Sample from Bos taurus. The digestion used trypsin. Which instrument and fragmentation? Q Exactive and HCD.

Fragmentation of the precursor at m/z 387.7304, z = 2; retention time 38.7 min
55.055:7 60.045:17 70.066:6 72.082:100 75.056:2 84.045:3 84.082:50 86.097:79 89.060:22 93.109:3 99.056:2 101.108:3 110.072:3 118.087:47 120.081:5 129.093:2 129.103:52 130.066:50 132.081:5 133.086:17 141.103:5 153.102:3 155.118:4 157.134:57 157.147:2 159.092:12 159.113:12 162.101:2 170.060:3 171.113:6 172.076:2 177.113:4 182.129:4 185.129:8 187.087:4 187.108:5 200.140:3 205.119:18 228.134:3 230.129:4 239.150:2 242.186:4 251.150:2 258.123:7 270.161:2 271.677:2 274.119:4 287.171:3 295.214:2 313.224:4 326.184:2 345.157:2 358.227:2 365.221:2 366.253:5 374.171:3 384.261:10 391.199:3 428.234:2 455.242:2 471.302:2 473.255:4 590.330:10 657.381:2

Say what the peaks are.
y1 +V: 118.087
y2 +S: 205.119
y3 +W: 391.199
y5 +KA: 590.330
b2 +AL: 185.129
b3 +K: 313.224
b4 +A: 384.261
b6 +WS: 657.381
y2-H2O: 187.108
b3-H2O: 295.214
b4-H2O: 366.253
a2: 157.134
internal KA: 200.140
internal AW-CO: 230.129
internal LK: 242.186
internal AW: 258.123
internal WS: 274.119
internal AWS: 345.157
internal KAWS: 473.255
immonium S: 60.045
immonium V: 72.082
immonium K-NH3: 84.082
immonium L/I: 86.097
immonium K: 101.108
immonium W: 159.092

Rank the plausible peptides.
1) ALKAWSV - 0.90

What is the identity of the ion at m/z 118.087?
What appears at m/z 118.087 is y1, namely the last residue (V), charge 1+.